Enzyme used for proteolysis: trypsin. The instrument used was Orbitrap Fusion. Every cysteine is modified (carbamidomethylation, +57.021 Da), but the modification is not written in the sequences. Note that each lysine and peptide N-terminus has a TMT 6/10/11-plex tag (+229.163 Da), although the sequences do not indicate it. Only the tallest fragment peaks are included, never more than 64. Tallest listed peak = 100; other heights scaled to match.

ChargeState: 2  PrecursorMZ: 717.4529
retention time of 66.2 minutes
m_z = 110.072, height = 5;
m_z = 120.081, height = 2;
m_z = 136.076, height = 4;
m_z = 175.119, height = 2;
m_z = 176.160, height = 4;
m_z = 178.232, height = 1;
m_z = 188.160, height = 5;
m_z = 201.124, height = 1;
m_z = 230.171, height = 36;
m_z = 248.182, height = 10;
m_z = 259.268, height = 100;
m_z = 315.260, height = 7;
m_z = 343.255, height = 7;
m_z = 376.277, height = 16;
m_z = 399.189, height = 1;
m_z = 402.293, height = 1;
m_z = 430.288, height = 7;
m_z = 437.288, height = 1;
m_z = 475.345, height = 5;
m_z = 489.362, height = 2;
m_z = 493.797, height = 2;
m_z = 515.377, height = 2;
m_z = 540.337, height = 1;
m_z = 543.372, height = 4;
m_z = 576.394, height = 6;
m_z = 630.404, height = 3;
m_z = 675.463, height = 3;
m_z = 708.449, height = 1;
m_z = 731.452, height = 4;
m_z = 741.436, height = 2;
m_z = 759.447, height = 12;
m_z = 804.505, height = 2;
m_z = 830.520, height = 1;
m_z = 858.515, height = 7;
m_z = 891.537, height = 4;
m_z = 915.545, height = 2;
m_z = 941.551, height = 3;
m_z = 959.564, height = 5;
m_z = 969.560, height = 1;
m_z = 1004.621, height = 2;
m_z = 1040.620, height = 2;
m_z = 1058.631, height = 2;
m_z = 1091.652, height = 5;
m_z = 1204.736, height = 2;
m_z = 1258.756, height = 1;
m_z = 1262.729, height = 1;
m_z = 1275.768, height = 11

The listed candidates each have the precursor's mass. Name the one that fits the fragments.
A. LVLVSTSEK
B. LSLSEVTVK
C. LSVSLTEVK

The answer is B. Count of matched b and y ions: 4 for A, 16 for B and 9 for C.

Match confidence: 0.99
Ion assignments: tag ion 230.171 | y1 376.277 | b5 759.447 | b2 430.288 | b1 343.255 | a1 315.260 | b6 858.515 | y3 576.394 | b7 959.564 | y2 475.345 | y8 1091.652 | y6 891.537 | b3 543.372 | a5 731.452 | b7-18 941.551 | b4 630.404 | y4 675.463 | y5 804.505 | a3 515.377 | b8 1058.631 | y7 1004.621 | b8-18 1040.620 | b5-18 741.436 | a2 402.293 | precursor-18(2+) 708.449 | a6 830.520